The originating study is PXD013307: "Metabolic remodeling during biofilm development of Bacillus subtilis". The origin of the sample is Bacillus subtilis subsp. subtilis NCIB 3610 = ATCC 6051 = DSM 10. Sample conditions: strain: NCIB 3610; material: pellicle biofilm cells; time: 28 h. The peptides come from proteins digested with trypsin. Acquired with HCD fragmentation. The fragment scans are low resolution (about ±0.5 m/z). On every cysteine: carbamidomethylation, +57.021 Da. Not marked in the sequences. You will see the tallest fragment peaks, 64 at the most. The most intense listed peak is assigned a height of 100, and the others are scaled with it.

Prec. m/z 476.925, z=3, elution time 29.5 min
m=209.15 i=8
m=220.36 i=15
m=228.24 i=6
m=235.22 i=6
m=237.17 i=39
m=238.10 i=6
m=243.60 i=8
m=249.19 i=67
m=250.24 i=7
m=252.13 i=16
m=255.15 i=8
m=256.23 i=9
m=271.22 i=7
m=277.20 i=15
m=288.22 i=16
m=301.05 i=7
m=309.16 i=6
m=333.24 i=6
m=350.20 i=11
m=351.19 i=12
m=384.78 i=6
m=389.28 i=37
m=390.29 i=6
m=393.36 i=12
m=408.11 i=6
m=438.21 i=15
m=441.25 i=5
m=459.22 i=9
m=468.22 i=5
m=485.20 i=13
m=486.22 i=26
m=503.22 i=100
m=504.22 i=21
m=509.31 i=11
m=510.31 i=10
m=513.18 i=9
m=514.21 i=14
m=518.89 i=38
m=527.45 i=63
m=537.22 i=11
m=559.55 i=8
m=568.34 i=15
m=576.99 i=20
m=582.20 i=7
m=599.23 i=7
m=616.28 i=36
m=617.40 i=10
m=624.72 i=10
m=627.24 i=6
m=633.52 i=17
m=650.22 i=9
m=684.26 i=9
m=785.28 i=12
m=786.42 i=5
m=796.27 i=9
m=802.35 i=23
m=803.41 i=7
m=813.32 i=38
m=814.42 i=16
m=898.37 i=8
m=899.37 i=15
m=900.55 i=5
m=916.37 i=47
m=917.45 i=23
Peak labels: 288.22 = y_2 | 389.28 = y_3 | 503.22 = y_4 | 252.13 = y_4^2 | 616.28 = y_5 | 802.35 = y_7 | 916.37 = y_8 | 459.22 = y_8^2 | 527.45 = y_9^2 | 576.99 = y_10^2 | 633.52 = y_11^2 | 277.20 = b_2 | 513.18 = b_4 | 627.24 = b_5 | 684.26 = b_6 | 813.32 = b_7 | 486.22 = y_4-NH3 | 899.37 = y_8-NH3 | 249.19 = a_2 | 485.20 = y_4-H2O or a_4 | 898.37 = y_8-H2O or a_8 | 390.29 = y_3 isotope | 504.22 = y_4 isotope | 617.40 = y_5 isotope | 803.41 = y_7 isotope | 814.42 = b_7 isotope | 900.55 = y_8-NH3 isotope | 917.45 = y_8 isotope
ID: YLVHNGEINTLR
How sure: 99%
Alternatives: -
Formula: C63H101N19O19; Monoisotopic mass: 1427.7521 Da; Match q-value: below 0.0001; From protein: Glutamate synthase [NADPH] large chain (gltA, P39812); Organism: Bacillus subtilis